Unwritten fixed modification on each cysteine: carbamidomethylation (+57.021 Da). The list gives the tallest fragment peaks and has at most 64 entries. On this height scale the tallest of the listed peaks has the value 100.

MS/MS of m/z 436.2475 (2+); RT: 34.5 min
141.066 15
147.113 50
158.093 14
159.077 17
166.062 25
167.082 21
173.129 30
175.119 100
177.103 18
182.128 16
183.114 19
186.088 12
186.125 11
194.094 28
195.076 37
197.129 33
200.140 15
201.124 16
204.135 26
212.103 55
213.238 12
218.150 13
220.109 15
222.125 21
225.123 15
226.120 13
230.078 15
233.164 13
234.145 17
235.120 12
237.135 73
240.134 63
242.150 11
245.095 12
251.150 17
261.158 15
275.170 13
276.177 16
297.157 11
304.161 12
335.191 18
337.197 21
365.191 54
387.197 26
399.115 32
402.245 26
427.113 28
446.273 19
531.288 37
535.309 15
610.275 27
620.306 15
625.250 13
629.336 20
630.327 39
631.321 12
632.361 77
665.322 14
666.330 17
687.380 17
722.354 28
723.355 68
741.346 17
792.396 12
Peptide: (pyro)-QKPSLTSK (confidence 99%)
Mods: cyclisation to pyroglutamate on the N-terminus
Elemental formula: C38H66N10O13
Monoisotopic mass: 870.4811 Da
Precursor mass error: -0.7 ppm
Share of listed intensity explained: 16%
Bonds covered: 5 of 7
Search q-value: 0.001
Peaks accounted for: y1+ (147.11), b2-H2O+ (222.13), y2+ (234.15), b2+ (240.13), y3+ (335.19), y5+ (535.31), y6+ (632.36)

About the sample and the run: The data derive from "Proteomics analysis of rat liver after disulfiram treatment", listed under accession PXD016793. Derived from Rattus norvegicus. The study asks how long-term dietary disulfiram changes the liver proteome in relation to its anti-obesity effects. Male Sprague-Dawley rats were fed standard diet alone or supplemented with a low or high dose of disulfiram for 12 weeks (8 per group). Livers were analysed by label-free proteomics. Sample conditions: strain: Sprague-Dawley; material: liver; treatment: none (standard diet alone); dose: 0 mg/kg body weight; medium: standard diet; time: 12 weeks. Digestion protease: trypsin. The fragmentation method was HCD, and the measurements were made on Q Exactive.